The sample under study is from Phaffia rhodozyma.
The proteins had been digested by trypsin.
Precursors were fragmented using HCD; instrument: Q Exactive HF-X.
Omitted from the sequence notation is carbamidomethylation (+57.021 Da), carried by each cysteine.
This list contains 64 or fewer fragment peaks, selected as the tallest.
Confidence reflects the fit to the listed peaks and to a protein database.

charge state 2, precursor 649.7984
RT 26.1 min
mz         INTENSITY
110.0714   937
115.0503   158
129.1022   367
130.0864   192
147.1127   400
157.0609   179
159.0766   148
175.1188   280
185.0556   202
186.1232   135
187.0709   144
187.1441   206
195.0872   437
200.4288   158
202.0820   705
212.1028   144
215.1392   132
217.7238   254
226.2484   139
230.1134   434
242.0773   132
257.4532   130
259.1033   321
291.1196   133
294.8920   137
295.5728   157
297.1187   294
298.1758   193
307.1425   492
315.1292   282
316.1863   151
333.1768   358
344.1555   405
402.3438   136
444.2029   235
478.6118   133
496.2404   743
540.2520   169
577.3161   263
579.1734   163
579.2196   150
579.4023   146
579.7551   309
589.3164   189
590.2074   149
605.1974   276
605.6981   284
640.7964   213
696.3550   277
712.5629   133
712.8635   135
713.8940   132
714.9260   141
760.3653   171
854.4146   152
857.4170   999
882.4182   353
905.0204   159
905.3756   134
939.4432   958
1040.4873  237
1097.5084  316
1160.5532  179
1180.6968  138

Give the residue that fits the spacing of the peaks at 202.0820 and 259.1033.
Gap 57.0213: glycine (G), residue mass 57.0215.

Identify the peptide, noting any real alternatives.
SNGTGGESIYGEK - confident, 99%

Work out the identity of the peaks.
y9+ at 939.44; y4+ at 496.24; b2+ at 202.08; y1+ at 147.11; y1-H2O+ at 129.10; y3+ at 333.18; y8+ at 882.42; b3+ at 259.10; y11+ at 1097.51; y6+ at 696.36; y10+ at 1040.49; precursor-H2O++ at 640.80; b2-NH3+ at 185.06; y1-NH3+ at 130.09; y11-H2O++ at 540.25; b3-NH3+ at 242.08

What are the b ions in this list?
b2 and b3.

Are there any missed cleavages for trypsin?
None were missed.

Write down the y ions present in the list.
y1, y3, y4, y6, y8, y9, y10 and y11.